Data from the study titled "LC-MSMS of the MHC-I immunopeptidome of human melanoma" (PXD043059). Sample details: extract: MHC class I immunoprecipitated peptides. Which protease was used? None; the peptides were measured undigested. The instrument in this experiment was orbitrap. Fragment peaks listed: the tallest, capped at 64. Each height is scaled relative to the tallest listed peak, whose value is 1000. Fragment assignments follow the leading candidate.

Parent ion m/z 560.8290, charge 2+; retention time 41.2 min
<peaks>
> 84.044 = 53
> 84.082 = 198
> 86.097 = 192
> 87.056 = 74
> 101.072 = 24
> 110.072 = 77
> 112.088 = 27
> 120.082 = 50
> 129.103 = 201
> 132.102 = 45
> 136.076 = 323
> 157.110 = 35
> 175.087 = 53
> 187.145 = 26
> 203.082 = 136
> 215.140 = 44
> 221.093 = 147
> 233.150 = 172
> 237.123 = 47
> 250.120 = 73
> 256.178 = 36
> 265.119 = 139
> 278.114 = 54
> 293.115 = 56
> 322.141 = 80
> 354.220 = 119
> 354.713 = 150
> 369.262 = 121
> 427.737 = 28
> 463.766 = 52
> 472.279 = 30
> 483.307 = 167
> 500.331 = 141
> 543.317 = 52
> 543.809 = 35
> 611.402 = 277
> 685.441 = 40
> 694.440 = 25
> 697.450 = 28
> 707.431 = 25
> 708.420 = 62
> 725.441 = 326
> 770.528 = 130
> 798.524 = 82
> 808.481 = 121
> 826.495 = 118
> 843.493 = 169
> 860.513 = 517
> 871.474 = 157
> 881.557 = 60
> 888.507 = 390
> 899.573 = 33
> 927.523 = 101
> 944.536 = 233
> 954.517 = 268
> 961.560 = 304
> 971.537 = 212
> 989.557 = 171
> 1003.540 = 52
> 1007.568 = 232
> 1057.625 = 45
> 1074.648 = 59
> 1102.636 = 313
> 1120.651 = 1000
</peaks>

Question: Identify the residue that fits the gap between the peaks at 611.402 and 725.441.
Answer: A gap of 114.039 fits asparagine (N), residue mass 114.043.

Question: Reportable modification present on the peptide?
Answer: None.

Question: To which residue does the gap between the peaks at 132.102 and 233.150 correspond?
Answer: The interval measures 101.048 and matches threonine (T), residue mass 101.048.

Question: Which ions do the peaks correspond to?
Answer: 1120.651 is prec, 860.513 is a(7), 888.507 is b(7), 725.441 is b(6), 136.076 is immonium Y, 961.560 is a(8), 611.402 is b(5), 971.537 is b(8)-H2O, 84.082 is immonium K-NH3, 86.097 is immonium L/I, 233.150 is y(2), 989.557 is b(8), 483.307 is b(4), 871.474 is b(7)-NH3, 354.713 is b(6)-NH3 2+, 369.262 is b(3), 354.220 is b(6)-H2O 2+, 87.056 is immonium N, 708.420 is b(6)-NH3, 132.102 is y(1), 215.140 is y(2)-H2O, 256.178 is b(2), 697.450 is a(6), 112.088 is immonium R-NH3, 707.431 is b(6)-H2O

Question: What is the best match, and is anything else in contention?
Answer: RVLNKNYTL (99%)

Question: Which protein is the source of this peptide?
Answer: Protein FAM91A1 (FAM91A1, Q658Y4), residues 492 to 500 (other genes whose proteins hold it: 1).